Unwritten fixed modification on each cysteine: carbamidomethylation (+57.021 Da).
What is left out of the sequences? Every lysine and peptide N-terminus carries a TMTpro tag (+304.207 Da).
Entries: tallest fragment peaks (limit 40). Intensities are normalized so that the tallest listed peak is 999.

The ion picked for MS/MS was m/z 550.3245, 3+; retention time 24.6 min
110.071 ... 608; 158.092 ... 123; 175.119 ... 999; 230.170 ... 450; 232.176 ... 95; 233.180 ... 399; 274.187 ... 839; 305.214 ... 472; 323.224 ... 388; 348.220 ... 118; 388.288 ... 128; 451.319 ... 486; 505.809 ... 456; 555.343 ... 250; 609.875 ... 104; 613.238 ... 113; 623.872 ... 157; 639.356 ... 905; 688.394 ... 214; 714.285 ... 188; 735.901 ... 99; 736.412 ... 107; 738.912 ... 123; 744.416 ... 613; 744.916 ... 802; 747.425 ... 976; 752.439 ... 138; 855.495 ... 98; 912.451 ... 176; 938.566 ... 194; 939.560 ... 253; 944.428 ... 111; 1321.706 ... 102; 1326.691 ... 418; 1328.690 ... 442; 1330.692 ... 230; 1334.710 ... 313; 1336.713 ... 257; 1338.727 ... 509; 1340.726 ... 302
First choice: KASDVHEVR
Probability: 0.99
Calculated mass: 1647.9553 Da
Backbone bonds with an ion: 6 of 8
Protein match: Pyruvate kinase PKM (PKM, P14618)
Location: 247-255
Measured neutral mass: 1647.952 Da
Stretches of unproven order: A2-D4
Peak identities: 175.119 y1, 639.356 y5, 274.187 y2, 110.071 H immonium, 305.214 whole tag, 505.809 b4^2, 555.343 b5^2, 688.394 b7^2, 912.451 y8, 623.872 b6^2, 158.092 y1-NH3

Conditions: The material is from Homo sapiens. The protease used was trypsin. Precursors were fragmented using HCD; instrument: Orbitrap Exploris 480.